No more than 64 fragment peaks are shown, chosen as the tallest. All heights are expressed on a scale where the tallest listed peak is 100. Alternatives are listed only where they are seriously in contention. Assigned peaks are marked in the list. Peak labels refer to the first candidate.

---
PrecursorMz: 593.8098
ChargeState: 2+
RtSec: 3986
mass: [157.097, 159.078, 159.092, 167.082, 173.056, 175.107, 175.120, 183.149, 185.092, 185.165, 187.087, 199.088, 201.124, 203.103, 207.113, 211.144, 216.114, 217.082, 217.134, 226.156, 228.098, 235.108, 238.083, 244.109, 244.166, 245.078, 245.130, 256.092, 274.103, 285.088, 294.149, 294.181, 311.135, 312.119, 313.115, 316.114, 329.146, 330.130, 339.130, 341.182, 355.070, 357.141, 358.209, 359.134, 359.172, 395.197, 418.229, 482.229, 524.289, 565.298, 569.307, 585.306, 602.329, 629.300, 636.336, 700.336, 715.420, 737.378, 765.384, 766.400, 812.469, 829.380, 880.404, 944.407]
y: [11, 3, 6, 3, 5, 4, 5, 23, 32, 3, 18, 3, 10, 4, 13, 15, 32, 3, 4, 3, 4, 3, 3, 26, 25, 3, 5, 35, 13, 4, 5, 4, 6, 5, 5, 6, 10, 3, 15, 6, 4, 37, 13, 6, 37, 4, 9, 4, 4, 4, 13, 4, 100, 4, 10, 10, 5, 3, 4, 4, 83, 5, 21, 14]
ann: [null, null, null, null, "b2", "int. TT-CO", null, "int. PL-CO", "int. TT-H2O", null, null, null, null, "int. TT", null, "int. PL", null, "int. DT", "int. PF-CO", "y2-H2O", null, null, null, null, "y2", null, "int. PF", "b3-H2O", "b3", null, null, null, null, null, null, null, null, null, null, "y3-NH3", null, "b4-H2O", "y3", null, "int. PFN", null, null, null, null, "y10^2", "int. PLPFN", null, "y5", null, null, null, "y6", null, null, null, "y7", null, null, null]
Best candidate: GDTTPLPFNPK
Assignment confidence: 0.99
Formula: C54H83N13O17
Calculated monoisotopic mass: 1185.6030 Da
Explained intensity: 60%
Residues the ladder does not order: P7-F8, P10-K11
Apparently also in the isolation window: GWDEAFSTM[+15.9949]K (2+, m/z 594.26): 244.109 is b2; 294.149 is y2; 359.134 is b3; 395.197 is y3; 482.229 is y4; 629.300 is y5; 700.336 is y6; 829.380 is y7; 944.407 is y8

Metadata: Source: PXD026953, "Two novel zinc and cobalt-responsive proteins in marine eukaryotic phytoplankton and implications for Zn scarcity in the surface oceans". Sample conditions: organism: Thalassiosira pseudonana; strain: CCMP1335; material: whole cells; treatment: cobalt added (no zinc); time: log phase; medium: EDTA-buffered trace metal seawater medium. The protein sample was treated with trypsin for digestion. The spectra were recorded on Q Exactive.